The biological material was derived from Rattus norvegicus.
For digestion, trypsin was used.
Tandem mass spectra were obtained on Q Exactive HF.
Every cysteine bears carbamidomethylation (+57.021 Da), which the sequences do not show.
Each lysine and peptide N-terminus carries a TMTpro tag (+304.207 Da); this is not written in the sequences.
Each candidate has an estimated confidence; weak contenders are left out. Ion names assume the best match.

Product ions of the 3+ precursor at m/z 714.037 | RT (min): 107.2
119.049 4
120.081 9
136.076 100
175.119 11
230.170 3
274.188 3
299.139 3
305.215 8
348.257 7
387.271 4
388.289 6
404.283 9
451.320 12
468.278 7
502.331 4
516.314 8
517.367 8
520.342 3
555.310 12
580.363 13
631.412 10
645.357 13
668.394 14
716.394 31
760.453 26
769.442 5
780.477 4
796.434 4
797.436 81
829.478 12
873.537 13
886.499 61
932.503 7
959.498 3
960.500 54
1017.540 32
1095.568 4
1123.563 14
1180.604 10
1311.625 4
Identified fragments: 175.119 is y1; 274.188 is y2; 387.271 is y3; 516.314 is y4; 645.357 is y5; 716.394 is y6; 829.478 is y7; 886.499 is y8; 1017.540 is y9; 1180.604 is y10; 468.278 is b1; 555.310 is b2; 668.394 is b3; 797.436 is b4; 960.500 is b5; 1123.563 is b6; 1311.625 is b8; 769.442 is a4; 932.503 is a5; 1095.568 is a6; 136.076 is immonium Y; 305.215 is intact tag
Matches:
  YSLEYYMGLAEELVR - confident
Calculated monoisotopic mass: 2139.0883 Da
Cleavages seen: 14 of 14
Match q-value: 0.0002
From protein: Pyruvate carboxylase, mitochondrial (Pc, P52873)
Protein positions: 718-732
Order not shown by the fragments: none